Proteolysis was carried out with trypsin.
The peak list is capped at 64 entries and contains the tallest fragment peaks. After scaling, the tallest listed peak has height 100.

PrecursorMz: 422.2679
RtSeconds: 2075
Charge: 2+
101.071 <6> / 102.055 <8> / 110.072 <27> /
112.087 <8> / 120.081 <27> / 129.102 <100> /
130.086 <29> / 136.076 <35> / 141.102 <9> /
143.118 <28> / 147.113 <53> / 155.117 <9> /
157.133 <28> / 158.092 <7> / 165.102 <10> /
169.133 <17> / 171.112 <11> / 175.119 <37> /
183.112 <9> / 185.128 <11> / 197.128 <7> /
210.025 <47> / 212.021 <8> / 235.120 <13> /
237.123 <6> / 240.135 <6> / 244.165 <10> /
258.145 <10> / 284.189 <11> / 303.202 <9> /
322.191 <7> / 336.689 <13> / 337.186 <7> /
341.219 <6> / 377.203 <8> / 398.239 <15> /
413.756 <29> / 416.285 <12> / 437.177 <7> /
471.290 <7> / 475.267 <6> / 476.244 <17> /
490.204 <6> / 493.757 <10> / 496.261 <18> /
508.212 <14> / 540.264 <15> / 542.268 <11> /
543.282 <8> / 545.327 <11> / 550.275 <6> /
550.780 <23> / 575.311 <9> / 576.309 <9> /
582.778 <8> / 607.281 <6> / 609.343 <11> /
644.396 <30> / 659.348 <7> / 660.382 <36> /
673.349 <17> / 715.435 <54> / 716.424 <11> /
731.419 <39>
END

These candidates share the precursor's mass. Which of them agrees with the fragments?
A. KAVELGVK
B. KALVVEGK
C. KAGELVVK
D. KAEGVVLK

A, which is KAVELGVK. Counting the matched b and y ions gives 6 for A, 3 for B, 3 for C and 3 for D.

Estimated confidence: 99%
Peak labels:
| m/z | ion |
|---|---|
| 129.102 | y1-H2O |
| 715.435 | y7 |
| 147.113 | y1 |
| 644.396 | y6 |
| 130.086 | y1-NH3 |
| 413.756 | precursor-NH3^2+ |
| 416.285 | y4 |
| 545.327 | y5 |
| 183.112 | b2-NH3 |
| 303.202 | y3 |
| 102.055 | imm E |